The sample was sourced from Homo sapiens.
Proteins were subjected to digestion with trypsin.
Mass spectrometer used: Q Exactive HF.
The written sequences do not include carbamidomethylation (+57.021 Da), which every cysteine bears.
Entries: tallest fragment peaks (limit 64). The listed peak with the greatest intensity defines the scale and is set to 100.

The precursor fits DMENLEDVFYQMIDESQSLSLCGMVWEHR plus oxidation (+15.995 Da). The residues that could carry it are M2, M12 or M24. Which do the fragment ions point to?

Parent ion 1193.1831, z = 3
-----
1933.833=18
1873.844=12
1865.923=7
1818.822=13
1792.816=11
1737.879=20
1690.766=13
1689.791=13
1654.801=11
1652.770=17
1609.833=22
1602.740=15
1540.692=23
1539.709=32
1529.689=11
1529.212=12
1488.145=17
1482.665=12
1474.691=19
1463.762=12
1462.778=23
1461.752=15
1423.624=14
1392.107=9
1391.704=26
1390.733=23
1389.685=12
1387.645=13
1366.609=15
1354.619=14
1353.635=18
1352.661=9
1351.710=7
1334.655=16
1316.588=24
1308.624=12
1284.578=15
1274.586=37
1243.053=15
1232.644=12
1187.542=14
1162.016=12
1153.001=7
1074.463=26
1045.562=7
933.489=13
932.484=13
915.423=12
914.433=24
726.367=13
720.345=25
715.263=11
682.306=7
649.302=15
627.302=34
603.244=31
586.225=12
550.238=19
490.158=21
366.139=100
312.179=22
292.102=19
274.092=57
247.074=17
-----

M12 is the modified position, so the peptide reads DMENLEDVFYQM(+15.99)IDESQSLSLCGMVWEHR. Ion evidence (b4 at 490.158, b5 at 603.244 and y21^2+ at 1316.588) fits M12, not M2. It is M12, and not M24, that fits y7 at 914.433, y8 at 1074.463 and y10 at 1274.586.

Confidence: almost certain
Annotation: 312.179 y2; 627.302 y4; 726.367 y5; 914.433 y7; 1074.463 y8; 1187.542 y9; 1274.586 y10; 1387.645 y11; 1474.691 y12; 1602.740 y13; 1689.791 y14; 1818.822 y15; 1933.833 y16; 1243.053 y20^2+; 1316.588 y21^2+; 1423.624 y23^2+; 1488.145 y24^2+; 247.074 b2; 490.158 b4; 603.244 b5; 1153.001 y19-17^2+; 1284.578 y21-64^2+; 586.225 b5-17; 715.263 b6-17